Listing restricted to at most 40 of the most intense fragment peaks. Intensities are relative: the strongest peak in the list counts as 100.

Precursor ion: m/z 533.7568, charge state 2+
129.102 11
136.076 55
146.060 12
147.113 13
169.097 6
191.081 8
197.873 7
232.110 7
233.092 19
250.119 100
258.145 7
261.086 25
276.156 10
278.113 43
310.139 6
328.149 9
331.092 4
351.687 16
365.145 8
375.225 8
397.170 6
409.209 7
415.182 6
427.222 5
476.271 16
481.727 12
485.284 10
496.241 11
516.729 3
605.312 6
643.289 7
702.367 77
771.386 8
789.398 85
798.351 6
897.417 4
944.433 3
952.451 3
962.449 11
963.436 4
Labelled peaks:
147.113,y1
276.156,y2
375.225,y3
476.271,y4
605.312,y5
702.367,y6
351.687,y6^2
789.398,y7
278.113,b2
365.145,b3
129.102,y1-H2O
258.145,y2-H2O
771.386,y7-H2O
261.086,b2-NH3
250.119,a2
310.139,int. PET-H2O
328.149,int. PET
415.182,int. SPET
427.222,int. PETV
136.076,imm. Y
Call: NYSPETVEK
P(correct): 99%
Modifications: none | Formula: C46H71N11O18 | Explained intensity: 78% | Cleavages seen: 7 of 8 | Measured neutral mass: 1065.499 Da | Order not fixed by the main ion series: N1-Y2

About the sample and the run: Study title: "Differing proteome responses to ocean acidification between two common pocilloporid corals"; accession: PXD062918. Derived from Stylophora pistillata. Sample conditions: material: whole body tissue; treatment: seawater pCO2 ~480 ppm (control); time: 62 days; medium: seawater at 28 C; method: Q Exactive HF, label-free. The digestion used trypsin. The spectra were recorded with HCD fragmentation.